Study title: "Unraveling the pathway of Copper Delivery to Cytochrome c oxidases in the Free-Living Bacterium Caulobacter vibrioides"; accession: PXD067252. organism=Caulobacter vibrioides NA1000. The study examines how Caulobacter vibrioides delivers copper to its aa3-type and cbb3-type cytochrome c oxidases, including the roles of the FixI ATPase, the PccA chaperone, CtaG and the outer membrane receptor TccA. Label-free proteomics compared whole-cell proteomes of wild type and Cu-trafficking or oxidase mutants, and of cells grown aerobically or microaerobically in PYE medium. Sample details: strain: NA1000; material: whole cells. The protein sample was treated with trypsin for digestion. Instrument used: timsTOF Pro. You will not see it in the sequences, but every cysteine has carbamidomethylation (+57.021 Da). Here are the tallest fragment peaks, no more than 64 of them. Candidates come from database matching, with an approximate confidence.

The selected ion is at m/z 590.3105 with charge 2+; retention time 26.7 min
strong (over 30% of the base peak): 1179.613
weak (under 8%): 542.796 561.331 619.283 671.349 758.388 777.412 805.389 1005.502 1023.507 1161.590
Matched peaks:
561.331	y5
1023.507	y9
619.283	b5
805.389	b7
1005.502	b9
1179.613	p
Best match: REGFEVSISR 90%
PTMs: none | Elemental formula: C50H82N16O17 | Cleavages seen: 4 of 9 | Organism: Caulobacter vibrioides | Neutral mass: 1178.606 Da | Order taken from the database: E2-E5, V6-S7, I8-S9